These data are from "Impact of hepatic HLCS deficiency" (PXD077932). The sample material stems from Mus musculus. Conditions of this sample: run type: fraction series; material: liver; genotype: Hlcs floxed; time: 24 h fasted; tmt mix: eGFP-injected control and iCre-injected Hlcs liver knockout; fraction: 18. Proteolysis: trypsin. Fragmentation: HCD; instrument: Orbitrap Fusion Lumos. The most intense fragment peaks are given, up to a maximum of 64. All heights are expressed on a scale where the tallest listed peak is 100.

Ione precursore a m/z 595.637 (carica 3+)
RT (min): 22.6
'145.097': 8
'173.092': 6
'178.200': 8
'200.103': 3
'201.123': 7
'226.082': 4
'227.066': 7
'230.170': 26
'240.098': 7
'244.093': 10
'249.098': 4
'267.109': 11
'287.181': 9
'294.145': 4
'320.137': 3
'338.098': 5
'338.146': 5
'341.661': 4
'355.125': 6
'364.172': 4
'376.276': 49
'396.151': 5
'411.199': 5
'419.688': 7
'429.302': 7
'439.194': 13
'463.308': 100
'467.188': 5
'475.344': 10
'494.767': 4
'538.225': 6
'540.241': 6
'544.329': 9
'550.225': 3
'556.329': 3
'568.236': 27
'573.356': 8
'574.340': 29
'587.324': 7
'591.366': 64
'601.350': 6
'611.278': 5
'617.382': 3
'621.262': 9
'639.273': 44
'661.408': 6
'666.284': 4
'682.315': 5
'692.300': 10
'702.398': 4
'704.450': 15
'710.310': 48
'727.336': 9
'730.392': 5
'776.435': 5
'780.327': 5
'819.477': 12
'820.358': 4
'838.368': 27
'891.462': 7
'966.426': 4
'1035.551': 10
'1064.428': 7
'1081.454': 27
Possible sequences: {"TAEHEAAQQDLQSK[TMT6plex]": "high, 99%"}
Molecular formula: C71[13C]4H122N21[15N]O28 | Calculated mass: 1783.8903 Da | Explained intensity: 79% | Backbone bonds with an ion: 11 of 13 | Protein match: Kinectin (Ktn1, Q61595) | Measured neutral mass: 1783.889 Da | Stretches of unproven order: T1-A2, E3-H4
Ion assignments:
* 376.276 = y1
* 463.308 = y2
* 591.366 = y3
* 704.450 = y4
* 819.477 = y5
* 173.092 = b2
* 439.194 = b4
* 568.236 = b5
* 639.273 = b6
* 320.137 = b6++
* 710.310 = b7
* 838.368 = b8
* 419.688 = b8++
* 966.426 = b9
* 1081.454 = b10
* 573.356 = y3-H2O
* 574.340 = y3-NH3
* 287.181 = y3-H2O++
* 550.225 = b5-H2O
* 621.262 = b6-H2O
* 692.300 = b7-H2O
* 820.358 = b8-H2O
* 1064.428 = b10-NH3
* 145.097 = a2
* 411.199 = a4
* 540.241 = a5
* 611.278 = a6
* 682.315 = a7
* 200.103 = internal AQ
* 244.093 = internal QD
* 249.098 = internal EH-H2O
* 267.109 = internal EH
* 338.146 = internal AEH
* 396.151 = internal EHE
* 467.188 = internal AEHE
* 230.170 = cleaved tag